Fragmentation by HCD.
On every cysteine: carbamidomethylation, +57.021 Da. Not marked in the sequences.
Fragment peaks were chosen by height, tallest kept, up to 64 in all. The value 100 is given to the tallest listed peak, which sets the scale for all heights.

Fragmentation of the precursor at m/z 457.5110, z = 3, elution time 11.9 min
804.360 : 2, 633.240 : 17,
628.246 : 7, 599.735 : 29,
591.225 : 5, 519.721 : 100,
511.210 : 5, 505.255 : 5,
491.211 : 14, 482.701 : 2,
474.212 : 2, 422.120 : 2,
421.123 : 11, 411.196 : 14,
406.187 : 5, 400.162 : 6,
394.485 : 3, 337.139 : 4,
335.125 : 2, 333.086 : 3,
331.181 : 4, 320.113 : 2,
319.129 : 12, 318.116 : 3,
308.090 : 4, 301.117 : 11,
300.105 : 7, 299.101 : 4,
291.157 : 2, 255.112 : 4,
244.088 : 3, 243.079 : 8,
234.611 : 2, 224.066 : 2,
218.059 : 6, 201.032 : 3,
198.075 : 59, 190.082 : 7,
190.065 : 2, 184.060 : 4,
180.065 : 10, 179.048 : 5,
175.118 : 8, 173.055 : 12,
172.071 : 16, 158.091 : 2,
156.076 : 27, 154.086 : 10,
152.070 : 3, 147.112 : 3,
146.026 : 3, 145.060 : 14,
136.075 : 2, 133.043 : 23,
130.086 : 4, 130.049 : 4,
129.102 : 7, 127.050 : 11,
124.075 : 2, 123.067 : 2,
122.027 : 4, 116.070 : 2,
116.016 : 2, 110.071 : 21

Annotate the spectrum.
y1	175.118
y3	406.187
y4	505.255
y5^2	331.181
y6^2	411.196
y7^2	491.211
y8^2	519.721
y9^2	599.735
y9^3	400.162
y10^2	628.246
b2	173.055
b3	333.086
y1-NH3	158.091
y6-NH3	804.360
y7-NH3^2	482.701
y8-NH3^2	511.210
y9-NH3^2	591.225
a2	145.060
imm C(cam)	133.043

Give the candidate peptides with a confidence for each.
DGCGCCRVCAR
Estimated confidence: high, 99%
Competing matches: none